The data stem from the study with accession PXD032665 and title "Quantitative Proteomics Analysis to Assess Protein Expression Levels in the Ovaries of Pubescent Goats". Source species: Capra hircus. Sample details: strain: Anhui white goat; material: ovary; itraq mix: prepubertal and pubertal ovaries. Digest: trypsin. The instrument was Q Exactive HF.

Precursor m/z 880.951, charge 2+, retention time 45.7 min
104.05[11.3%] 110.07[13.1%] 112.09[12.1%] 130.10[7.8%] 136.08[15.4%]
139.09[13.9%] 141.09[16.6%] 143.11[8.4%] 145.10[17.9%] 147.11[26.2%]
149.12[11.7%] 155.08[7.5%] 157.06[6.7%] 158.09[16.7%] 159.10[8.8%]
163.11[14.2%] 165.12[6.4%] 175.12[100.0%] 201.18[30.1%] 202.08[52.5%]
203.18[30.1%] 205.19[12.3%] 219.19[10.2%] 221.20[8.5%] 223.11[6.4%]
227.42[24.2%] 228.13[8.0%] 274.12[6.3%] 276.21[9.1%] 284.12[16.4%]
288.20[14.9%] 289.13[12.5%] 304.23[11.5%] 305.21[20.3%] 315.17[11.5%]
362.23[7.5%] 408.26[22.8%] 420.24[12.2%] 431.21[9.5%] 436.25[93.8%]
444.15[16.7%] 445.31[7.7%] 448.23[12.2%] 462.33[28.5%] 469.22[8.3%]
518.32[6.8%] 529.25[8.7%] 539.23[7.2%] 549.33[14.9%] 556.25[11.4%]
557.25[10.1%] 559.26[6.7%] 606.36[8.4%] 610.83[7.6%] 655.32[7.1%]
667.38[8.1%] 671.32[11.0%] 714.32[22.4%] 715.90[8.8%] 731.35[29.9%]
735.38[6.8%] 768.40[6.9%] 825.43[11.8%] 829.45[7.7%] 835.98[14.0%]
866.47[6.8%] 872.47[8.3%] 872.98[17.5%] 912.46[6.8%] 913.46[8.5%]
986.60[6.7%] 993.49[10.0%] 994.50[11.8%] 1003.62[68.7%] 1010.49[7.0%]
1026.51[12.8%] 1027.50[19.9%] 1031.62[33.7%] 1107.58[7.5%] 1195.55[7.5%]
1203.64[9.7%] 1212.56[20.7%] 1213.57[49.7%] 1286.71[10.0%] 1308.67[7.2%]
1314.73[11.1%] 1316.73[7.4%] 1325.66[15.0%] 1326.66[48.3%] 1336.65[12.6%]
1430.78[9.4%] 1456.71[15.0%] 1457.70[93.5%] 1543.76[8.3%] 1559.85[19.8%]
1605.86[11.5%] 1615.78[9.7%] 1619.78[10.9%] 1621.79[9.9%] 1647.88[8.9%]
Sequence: (itraq8)-MIGENSGLVSYMR
Est. probability: 99%
Modified residues: an iTRAQ 8-plex tag on the N-terminus; Explained intensity: 26%; Backbone bonds with an ion: 11 of 12; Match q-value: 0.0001; Protein's organism: Capra hircus; Observed mass: 1759.887 Da; Stretches of unproven order: Y11-M12
Ions assigned:
104.05 → M immonium
112.09 → R-NH3 immonium
136.08 → Y immonium
158.09 → y1-NH3+
175.12 → y1+
289.13 → y2-NH3+
408.26 → a1+
436.25 → b1+
469.22 → y3+
539.23 → y4-NH3+
549.33 → b2+
556.25 → y4+
606.36 → b3+
655.32 → y5+
768.40 → y6+
825.43 → y7+
912.46 → y8+
993.49 → b7+
1026.51 → y9+
1195.55 → y11-NH3+
1212.56 → y11+
1325.66 → y12+